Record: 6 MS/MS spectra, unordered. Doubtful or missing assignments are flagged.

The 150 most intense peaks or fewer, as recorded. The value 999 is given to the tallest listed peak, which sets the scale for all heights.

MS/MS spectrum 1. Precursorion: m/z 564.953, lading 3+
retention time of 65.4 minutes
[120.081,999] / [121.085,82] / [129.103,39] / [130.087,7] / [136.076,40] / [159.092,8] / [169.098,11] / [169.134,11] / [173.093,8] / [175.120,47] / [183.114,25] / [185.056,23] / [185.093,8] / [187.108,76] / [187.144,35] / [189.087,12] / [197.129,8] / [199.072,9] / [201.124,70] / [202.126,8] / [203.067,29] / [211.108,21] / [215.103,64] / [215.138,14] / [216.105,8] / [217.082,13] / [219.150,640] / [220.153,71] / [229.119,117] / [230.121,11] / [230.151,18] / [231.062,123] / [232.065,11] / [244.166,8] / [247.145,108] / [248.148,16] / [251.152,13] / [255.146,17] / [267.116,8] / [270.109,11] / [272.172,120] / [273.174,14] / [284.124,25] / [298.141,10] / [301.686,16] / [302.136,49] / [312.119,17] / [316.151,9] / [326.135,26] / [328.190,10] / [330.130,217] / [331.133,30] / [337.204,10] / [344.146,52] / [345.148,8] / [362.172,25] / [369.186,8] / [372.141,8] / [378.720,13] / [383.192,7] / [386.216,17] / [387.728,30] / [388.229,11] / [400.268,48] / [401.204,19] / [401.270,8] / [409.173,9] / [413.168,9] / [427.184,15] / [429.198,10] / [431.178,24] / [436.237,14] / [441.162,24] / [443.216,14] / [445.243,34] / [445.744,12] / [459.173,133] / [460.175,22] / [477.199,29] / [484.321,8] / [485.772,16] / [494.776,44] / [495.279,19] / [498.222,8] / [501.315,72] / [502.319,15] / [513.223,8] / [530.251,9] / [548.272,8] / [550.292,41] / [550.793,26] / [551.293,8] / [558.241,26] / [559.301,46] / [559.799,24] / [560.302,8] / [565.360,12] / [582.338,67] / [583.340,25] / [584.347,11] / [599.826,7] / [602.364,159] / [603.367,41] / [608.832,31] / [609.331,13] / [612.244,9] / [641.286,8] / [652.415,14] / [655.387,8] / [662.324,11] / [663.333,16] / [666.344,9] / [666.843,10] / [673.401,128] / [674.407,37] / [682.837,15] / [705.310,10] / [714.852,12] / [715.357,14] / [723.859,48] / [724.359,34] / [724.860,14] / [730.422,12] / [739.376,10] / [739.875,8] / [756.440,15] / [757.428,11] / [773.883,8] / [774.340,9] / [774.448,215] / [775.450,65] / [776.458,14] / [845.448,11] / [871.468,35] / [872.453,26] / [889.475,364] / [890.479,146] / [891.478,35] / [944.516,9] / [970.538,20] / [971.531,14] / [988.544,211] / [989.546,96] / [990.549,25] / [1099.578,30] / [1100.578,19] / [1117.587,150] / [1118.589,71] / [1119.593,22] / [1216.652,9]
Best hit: not identified

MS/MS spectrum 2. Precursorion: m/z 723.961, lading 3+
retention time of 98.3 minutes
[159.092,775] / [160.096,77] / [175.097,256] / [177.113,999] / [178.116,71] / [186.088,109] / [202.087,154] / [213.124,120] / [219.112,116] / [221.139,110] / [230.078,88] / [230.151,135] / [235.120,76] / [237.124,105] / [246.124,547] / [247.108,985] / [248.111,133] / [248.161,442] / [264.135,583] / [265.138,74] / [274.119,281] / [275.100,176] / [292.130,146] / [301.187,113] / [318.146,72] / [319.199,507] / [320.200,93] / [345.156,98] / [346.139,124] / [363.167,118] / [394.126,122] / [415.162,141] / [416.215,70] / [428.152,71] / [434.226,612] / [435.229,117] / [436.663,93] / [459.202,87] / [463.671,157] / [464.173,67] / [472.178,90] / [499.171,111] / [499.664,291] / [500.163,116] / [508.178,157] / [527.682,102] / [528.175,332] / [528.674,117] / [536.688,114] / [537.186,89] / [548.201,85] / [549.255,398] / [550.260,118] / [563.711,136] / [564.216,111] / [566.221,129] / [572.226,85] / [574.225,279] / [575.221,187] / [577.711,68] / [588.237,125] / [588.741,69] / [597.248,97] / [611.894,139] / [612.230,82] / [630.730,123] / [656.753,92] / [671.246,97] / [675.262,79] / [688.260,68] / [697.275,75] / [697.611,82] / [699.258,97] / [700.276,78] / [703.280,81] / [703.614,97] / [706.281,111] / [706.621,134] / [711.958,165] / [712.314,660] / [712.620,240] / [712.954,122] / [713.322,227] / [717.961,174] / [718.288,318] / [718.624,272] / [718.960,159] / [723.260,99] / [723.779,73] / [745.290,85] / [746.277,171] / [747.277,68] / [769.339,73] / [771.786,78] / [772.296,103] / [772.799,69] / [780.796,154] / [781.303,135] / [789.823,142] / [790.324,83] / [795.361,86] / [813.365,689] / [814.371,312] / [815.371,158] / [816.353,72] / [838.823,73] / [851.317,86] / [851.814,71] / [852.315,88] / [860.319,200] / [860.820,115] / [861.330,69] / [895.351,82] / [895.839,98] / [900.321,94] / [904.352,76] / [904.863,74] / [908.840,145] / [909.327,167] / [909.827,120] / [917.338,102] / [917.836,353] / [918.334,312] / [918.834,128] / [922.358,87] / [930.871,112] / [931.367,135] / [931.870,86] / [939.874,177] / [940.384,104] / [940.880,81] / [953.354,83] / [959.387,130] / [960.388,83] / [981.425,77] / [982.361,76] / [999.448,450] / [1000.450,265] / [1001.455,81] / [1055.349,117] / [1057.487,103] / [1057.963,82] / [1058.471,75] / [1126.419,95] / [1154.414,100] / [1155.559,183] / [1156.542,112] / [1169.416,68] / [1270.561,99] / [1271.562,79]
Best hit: no reliable match

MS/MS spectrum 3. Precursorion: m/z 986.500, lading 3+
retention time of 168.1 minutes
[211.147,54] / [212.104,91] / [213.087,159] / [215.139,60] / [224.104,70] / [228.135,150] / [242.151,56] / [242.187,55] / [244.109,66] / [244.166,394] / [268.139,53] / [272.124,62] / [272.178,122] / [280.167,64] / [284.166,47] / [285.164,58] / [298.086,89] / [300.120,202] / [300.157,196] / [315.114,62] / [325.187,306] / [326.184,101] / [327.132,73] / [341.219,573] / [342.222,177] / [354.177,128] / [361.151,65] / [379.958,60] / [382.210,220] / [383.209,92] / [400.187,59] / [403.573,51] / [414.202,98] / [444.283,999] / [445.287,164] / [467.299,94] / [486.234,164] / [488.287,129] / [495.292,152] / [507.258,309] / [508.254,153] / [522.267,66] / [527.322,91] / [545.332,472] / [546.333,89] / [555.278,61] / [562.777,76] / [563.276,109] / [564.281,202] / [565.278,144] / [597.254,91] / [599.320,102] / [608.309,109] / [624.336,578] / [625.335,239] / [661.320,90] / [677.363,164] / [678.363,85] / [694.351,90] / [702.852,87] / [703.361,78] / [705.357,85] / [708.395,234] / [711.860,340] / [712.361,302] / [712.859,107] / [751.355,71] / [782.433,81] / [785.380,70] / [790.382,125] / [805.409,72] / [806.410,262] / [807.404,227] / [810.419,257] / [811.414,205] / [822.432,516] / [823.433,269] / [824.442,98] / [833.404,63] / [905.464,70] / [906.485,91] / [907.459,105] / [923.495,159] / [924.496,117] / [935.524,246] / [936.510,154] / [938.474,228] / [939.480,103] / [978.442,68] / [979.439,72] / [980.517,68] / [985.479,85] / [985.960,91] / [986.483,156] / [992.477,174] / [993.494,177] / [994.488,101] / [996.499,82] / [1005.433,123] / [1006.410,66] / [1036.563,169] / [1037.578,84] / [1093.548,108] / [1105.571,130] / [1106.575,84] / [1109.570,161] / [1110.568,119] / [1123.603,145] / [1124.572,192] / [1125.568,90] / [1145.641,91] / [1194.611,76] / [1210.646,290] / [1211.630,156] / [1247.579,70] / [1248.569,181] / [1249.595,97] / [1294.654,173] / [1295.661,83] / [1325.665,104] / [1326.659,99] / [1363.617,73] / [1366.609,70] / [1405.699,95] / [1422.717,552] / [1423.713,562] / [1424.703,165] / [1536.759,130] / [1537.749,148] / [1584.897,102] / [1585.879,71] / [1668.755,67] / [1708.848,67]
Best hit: QAPGK[+43.0058]GLEWIGEINPNSSTINYTPSLK
P(correct): 0.40
Lower-ranked matches: none
Peak identities:
- y4, 444.28
- y5, 545.33
- y6, 708.40
- y7, 822.43
- y8, 935.52
- y9, 1036.56
- y11, 1210.65
- b4, 354.18
- b10, 1123.60
- b13, 1422.72
- b13++, 711.86
- b14, 1536.76
- y2-H2O, 242.19
- y5-H2O, 527.32
- y7-NH3, 805.41
- y13-NH3++, 702.85
- b5-H2O, 507.26
- b5-NH3, 508.25
- b6-H2O, 564.28
- b7-H2O, 677.36
- b8-H2O, 806.41
- b9-H2O, 992.48
- b9-NH3, 993.49
- b10-H2O, 1105.57
- b13-NH3, 1405.70
- a4, 326.18
- precursor-H2O+++, 980.52
- internal-GLE, 300.16
- internal-INP, 325.19
- internal-GEIN, 414.20
- internal-GLEW, 486.23
- internal-PGK[+43.0058]GLE, 625.34
- y4 13C, 445.29
- y5 13C, 546.33
- b7-H2O 13C, 678.36
- b13++ 13C, 712.36
- b13++ 13C2, 712.86
- y7 13C, 823.43
- y7 13C2, 824.44
- b10-H2O 13C, 1106.58
- b13 13C, 1423.71
- b14 13C, 1537.75

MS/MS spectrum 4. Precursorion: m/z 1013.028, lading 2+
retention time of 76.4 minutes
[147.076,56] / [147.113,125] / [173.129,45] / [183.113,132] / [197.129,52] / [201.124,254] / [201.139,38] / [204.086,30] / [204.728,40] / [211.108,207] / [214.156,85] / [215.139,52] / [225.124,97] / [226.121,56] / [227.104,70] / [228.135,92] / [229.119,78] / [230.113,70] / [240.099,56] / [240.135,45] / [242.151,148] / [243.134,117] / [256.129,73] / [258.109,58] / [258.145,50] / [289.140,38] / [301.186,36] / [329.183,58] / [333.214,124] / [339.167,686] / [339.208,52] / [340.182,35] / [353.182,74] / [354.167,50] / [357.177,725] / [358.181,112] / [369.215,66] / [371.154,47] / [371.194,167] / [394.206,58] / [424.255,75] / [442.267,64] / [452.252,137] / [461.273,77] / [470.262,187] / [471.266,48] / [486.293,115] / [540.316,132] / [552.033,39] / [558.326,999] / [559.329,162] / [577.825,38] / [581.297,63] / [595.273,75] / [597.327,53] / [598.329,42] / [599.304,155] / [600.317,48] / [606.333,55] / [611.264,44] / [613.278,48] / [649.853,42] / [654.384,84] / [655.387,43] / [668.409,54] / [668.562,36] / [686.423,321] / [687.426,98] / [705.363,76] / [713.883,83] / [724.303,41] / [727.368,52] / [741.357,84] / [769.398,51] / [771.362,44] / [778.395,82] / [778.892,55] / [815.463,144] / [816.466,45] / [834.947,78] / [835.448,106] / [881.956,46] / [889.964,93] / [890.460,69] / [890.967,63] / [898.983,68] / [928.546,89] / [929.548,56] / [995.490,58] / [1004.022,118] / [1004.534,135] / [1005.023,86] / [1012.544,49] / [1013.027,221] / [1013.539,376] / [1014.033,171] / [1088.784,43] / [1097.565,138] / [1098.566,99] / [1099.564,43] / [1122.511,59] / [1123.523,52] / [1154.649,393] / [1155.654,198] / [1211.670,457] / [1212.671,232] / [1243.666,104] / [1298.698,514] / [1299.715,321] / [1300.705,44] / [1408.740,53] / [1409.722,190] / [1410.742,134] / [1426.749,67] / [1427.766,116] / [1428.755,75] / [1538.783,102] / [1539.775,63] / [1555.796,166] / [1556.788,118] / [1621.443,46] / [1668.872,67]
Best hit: EVQLQ[+0.9840]QSGPELEKPGASVK
P(correct): 0.99
Lower-ranked matches: none
Peak identities:
- y1, 147.11
- y3, 333.21
- y5, 461.27
- y6, 558.33
- y7, 686.42
- y8, 815.46
- y9, 928.55
- y11, 1154.65
- y11++, 577.83
- y12, 1211.67
- y12++, 606.33
- y13, 1298.70
- y13++, 649.85
- y14, 1426.75
- y14++, 713.88
- y15, 1555.80
- y15++, 778.40
- y16, 1668.87
- y16++, 834.95
- y17++, 898.98
- b2, 229.12
- b3, 357.18
- b4, 470.26
- b5, 599.30
- b6, 727.37
- y6-H2O, 540.32
- y7-H2O, 668.41
- y12-H2O++, 597.33
- y14-H2O, 1408.74
- y14-NH3, 1409.72
- y14-NH3++, 705.36
- y15-NH3, 1538.78
- y15-H2O++, 769.40
- y17-H2O++, 889.96
- b2-H2O, 211.11
- b3-H2O, 339.17
- b4-H2O, 452.25
- b5-H2O, 581.30
- a2, 201.12
- a3, 329.18
- a4, 442.27
- precursor-H2O++, 1004.02
- precursor++, 1013.03
- internal-QL-CO, 214.16
- internal-LQ[+0.9840]-CO, 215.14
- internal-PGA, 226.12
- internal-PE, 227.10
- internal-VQ, 228.14
- internal-Q[+0.9840]Q-CO, 230.11
- internal-EK-H2O, 240.14
- internal-QL, 242.15
- internal-LQ[+0.9840], 243.13
- internal-Q[+0.9840]Q, 258.11
- internal-EK, 258.15
- internal-QLQ[+0.9840], 371.19
- b3 13C, 358.18
- b4 13C, 471.27
- y6 13C, 559.33
- y7 13C, 687.43
- y15++ 13C, 778.89
- y8 13C, 816.47
- y16++ 13C, 835.45
- y17-H2O++ 13C, 890.46
- y17-H2O++ 13C2, 890.97
- y9 13C, 929.55
- y11 13C, 1155.65
- y12 13C, 1212.67
- y15-NH3 13C, 1539.78
- y15 13C, 1556.79

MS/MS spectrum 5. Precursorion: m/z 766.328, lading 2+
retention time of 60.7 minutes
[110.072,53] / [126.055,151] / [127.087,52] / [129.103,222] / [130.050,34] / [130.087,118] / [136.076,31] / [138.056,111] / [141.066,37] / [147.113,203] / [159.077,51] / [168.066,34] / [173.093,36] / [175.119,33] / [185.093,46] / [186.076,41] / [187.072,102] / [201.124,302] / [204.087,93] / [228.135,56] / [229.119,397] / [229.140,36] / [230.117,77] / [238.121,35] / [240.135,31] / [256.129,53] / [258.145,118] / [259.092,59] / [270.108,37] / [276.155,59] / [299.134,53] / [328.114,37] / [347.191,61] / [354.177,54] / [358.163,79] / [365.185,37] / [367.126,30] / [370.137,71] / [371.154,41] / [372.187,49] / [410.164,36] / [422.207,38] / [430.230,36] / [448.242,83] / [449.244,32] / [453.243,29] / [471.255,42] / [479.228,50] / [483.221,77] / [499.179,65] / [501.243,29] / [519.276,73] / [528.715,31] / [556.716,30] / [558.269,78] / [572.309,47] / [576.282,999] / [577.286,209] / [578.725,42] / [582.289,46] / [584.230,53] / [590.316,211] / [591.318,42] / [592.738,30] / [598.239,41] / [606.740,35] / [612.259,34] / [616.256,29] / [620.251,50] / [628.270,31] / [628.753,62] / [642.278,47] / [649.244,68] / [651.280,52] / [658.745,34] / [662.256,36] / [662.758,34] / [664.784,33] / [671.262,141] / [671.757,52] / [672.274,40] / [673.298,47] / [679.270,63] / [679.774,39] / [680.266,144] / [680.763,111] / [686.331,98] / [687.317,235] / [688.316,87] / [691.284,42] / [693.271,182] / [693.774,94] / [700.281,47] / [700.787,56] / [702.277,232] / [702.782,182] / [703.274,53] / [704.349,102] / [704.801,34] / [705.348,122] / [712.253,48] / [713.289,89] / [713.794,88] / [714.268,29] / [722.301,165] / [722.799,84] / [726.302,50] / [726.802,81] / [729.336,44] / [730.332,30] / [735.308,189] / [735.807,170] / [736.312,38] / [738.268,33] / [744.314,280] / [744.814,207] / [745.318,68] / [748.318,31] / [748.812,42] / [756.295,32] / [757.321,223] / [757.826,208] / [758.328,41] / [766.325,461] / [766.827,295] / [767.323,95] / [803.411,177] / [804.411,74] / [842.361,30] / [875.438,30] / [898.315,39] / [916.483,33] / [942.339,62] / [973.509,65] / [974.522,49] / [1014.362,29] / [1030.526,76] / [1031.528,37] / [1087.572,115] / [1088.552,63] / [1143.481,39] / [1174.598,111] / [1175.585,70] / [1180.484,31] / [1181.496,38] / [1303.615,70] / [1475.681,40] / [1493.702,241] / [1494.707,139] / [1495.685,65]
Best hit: GETTTEAVDAATAEK with a potassium ion in place of a proton (+37.956 Da) (unlocalised)
P(correct): 0.90
Lower-ranked matches: none
Peak identities:
- y1, 147.11
- y2, 276.16
- y3, 347.19
- y4, 448.24
- y5, 519.28
- y6, 590.32
- y7, 705.35
- y9, 875.44
- y11, 1143.48
- y13++, 673.30
- b2, 187.07
- b9, 942.34
- y1-H2O, 129.10
- y1-NH3, 130.09
- y2-H2O, 258.15
- y4-H2O, 430.23
- y6-H2O, 572.31
- y13-NH3++, 664.78
- b3-H2O, 270.11
- b4-H2O, 371.15
- a2, 159.08
- precursor-H2O++, 757.32
- precursor++, 766.33
- y4 13C, 449.24
- y6 13C, 591.32
- precursor-H2O++ 13C, 757.83
- precursor-H2O++ 13C2, 758.33
- precursor++ 13C, 766.83
- precursor++ 13C2, 767.32

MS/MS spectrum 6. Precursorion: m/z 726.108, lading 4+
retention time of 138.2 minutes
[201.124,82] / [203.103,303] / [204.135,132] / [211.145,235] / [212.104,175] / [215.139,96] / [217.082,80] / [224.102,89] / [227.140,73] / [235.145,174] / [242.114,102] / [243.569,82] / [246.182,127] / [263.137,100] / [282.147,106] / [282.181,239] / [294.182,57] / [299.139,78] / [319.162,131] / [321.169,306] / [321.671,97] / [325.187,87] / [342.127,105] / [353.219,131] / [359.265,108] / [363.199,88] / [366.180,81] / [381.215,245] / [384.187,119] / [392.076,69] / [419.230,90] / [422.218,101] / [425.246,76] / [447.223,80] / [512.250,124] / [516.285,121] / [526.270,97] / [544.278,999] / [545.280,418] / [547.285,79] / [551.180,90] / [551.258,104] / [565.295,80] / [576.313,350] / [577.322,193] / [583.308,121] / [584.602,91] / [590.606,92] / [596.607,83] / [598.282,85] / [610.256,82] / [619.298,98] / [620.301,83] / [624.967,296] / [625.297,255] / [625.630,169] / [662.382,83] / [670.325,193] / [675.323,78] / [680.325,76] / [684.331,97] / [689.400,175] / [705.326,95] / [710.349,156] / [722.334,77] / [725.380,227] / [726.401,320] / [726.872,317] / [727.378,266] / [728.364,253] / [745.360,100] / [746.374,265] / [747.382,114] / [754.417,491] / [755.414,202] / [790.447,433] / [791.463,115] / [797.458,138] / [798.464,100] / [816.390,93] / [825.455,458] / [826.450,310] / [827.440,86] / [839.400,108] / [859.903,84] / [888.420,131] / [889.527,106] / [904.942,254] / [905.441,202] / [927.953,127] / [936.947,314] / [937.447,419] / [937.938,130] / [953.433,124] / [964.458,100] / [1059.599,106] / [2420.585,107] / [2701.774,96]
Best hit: TTAPSVYPLVPVC[+57.0215]GGT[+79.9663]TGSSVTLGC[+57.0215]LVK
P(correct): 0.30
Lower-ranked matches: TTAPSVYPLVPGC[+57.0215]SGTSGS[+79.9663]LVTLGC[+57.0215]LVK 0.15; TTAPSVYPLVPGC[+57.0215]SGTS[+79.9663]GSLVTLGC[+57.0215]LVK 0.15; TTAPSVYPLVPGC[+57.0215]S[+79.9663]GTSGSLVTLGC[+57.0215]LVK 0.15
Peak identities (top candidate):
- y2, 246.18
- y3, 359.27
- y5, 576.31
- y6, 689.40
- y7, 790.45
- y8, 889.53
- y17++, 888.42
- y18++, 936.95
- b2, 203.10
- y5 13C, 577.32
- y18++ 13C, 937.45

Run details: Digested with trypsin. Instrument used: Q Exactive HF. Fragmentation used: HCD.